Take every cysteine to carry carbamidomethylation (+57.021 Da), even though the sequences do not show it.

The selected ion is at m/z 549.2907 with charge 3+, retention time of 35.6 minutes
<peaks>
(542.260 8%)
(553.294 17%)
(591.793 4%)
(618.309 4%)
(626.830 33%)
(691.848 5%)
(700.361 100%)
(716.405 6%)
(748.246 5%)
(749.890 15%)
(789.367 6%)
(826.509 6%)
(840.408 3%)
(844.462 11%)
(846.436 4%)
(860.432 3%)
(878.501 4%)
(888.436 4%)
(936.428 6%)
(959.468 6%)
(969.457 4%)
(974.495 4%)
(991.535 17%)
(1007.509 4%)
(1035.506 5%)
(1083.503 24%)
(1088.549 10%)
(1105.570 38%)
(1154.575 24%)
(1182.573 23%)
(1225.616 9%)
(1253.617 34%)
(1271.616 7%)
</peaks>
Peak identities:
716.405: y6
844.462: y7 +Q
991.535: y8 +F
1105.570: y9 +N
553.294: y9 2+
626.830: y10 2+ +F
700.361: y11 2+ +F
749.890: y12 2+ +V
974.495: y8-NH3
1088.549: y9-NH3
618.309: y10-NH3 2+
691.848: y11-NH3 2+
Rank 1: FVFFNFQRENVAK [0.99]
PTMs: none
Formula: C79H112N20O19
Calculated monoisotopic mass: 1644.8413 Da
Error: +5.5 ppm
Explained intensity: 57%
Bond coverage: 7 of 12
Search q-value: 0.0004

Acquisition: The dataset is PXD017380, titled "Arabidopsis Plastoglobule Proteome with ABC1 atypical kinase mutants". The sample derives from Arabidopsis thaliana. The study asks how loss of ABC1 atypical kinases changes the protein composition of chloroplast plastoglobules and thylakoids in Arabidopsis. Wild type and null mutants abc1k1, abc1k3 and abc1k6 were grown on soil, and plastoglobule and thylakoid proteins were separated on two gels (biological replicates). Each lane was cut into gel slices and analysed by label-free LC-MS/MS. Digestion was done with trypsin. For these measurements the instrument was Q Exactive.